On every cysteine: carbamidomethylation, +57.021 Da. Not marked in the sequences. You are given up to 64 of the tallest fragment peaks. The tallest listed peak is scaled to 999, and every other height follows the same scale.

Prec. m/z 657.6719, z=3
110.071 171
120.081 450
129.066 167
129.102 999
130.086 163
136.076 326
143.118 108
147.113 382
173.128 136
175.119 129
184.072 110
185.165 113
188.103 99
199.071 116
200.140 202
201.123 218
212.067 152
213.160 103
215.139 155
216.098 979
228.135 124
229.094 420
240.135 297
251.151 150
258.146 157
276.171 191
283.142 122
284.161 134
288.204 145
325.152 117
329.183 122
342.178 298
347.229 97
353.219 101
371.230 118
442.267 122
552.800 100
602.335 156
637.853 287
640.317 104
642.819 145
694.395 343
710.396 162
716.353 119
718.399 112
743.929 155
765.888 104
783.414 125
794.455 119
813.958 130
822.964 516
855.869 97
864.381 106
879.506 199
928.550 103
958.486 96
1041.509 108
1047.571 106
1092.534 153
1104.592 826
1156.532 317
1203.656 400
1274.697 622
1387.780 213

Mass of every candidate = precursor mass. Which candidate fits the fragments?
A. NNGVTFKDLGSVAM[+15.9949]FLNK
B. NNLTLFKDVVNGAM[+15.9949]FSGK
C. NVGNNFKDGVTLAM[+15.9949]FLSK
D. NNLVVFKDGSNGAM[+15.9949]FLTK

D = NNLVVFKDGSNGAM[+15.9949]FLTK. How many b and y ions does each candidate match? 2 for A, 3 for B, 2 for C and 9 for D.

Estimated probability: 0.99
Labelled peaks:
- 120.081: Imm-F
- 129.102: y1-H2O
- 130.086: y1-NH3
- 147.113: y1
- 212.067: b2-NH3
- 229.094: b2
- 325.152: b3-NH3
- 342.178: b3
- 642.819: y12^2
- 716.353: y13^2
- 765.888: y14^2
- 783.414: y7
- 1041.509: y10
- 1092.534: y11-CH4SO
- 1156.532: y11